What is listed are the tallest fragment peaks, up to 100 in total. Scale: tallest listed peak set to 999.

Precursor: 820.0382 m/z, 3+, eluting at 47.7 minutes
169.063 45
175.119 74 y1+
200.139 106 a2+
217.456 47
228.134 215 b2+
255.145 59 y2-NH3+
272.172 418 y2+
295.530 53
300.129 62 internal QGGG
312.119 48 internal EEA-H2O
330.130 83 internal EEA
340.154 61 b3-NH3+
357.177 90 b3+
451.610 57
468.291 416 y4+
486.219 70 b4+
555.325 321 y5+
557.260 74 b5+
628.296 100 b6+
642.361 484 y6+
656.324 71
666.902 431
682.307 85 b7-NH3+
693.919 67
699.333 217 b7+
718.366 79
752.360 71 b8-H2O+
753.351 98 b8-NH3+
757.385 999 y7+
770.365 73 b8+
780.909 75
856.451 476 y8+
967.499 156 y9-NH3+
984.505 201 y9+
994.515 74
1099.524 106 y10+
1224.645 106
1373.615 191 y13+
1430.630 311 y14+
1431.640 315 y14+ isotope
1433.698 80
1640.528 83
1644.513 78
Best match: NLEEAAAAEQGGGC[Carbamidomethyl]DQVDSSPVPR with an M+1 precursor
Confidence in the match: 0.90
Bond coverage: 18 of 23
Source protein: Inner nuclear membrane protein Man1 (LEMD3, Q9Y2U8)
Residues: 333-356
Observed mass: 2457.093 Da (M+1 peak)
Residues the ladder does not order: N1-L2, E9-Q10, G12-C14, P21-V22

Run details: The biological source of the sample is Homo sapiens. Sample conditions: strain: U2OS; extract: His10-SUMO-2 conjugate purification (denaturing). The digesting enzyme was trypsin. The method of fragmentation was HCD.